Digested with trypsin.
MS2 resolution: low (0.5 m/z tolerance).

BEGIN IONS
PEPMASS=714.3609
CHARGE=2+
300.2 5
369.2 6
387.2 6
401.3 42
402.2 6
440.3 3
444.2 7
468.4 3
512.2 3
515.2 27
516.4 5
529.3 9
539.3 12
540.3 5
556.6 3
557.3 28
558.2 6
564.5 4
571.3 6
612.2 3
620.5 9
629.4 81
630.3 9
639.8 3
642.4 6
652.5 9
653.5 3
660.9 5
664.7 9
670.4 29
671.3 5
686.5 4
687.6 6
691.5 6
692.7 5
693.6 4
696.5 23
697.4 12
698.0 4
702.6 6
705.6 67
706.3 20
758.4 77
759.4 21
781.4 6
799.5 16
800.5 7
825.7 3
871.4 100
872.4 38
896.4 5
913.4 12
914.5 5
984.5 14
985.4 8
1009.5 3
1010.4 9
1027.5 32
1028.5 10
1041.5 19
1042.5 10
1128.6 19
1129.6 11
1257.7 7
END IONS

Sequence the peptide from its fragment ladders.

The precursor sits at m/z 714.3609 with charge 2+, so the neutral mass is 1426.707 Da.

y ladder from the C-terminus, baseline water + proton = 19.018:
y? 401.3: +382.3 = an unassigned stretch
y? 515.2: +113.9 = N
y? 758.4: +243.2 = possibly D + K/Q, or E + N, or G + W, or R + S (order not shown)
y? 871.4: +113.0 = L/I
y? 984.5: +113.1 = L/I
y? 1041.5: +57.0 = G
y? 1128.6: +87.1 = S
y? 1257.7: +129.1 = E
Going from the last y ion to the whole peptide (MH+): 170.0 = possibly A + V, or G + L/I (order not shown)

With a proton (1.007) as the starting point, the b ladder from the N-terminus reads:
b? 300.2: +299.2 = possibly L/I + W (order not shown)
b? 387.2: +87.0 = S
b? 444.2: +57.0 = G
b? 557.3: +113.1 = L/I
b? 670.4: +113.1 = L/I
b? 799.5: +129.1 = E
b? 913.4: +113.9 = N
b? 1027.5: +114.1 = N
Last b -> MH+ - H2O (whole peptide): 382.2 = an unassigned stretch

Result: [gap 170.0]ESGLLENN[gap 382.3], incomplete where a mass is shown. L is written for L/I.

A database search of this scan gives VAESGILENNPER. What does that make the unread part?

The gap of 170.0 is VA, calculated 170.106.
The gap of 382.3 is PER, calculated 382.196.
Total: 1426.705 Da calculated, 1426.707 Da from the precursor.

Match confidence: 99%
Fragment annotation:
300.2: b3
369.2: b4-H2O
387.2: b4
401.3: y3
402.2: y3 13C
444.2: b5
515.2: y4
516.4: y4 13C
529.3: a6
539.3: b6-H2O
540.3: b6-H2O 13C
557.3: b6
558.2: b6 13C
612.2: y5-NH3
629.4: y5 or y11²⁺
642.4: a7
652.5: b7-H2O
653.5: b7-H2O 13C
664.7: y12²⁺
670.4: b7
671.3: b7 13C
705.6: precursor-H2O²⁺
706.3: precursor-NH3²⁺
758.4: y6
759.4: y6 13C
781.4: b8-H2O
799.5: b8
800.5: b8 13C
871.4: y7
872.4: y7 13C
896.4: b9-NH3
913.4: b9
914.5: b9 13C
984.5: y8
985.4: y8 13C
1009.5: b10-H2O
1010.4: b10-NH3
1027.5: b10
1028.5: b10 13C
1041.5: y9
1042.5: y9 13C
1128.6: y10
1129.6: y10 13C
1257.7: y11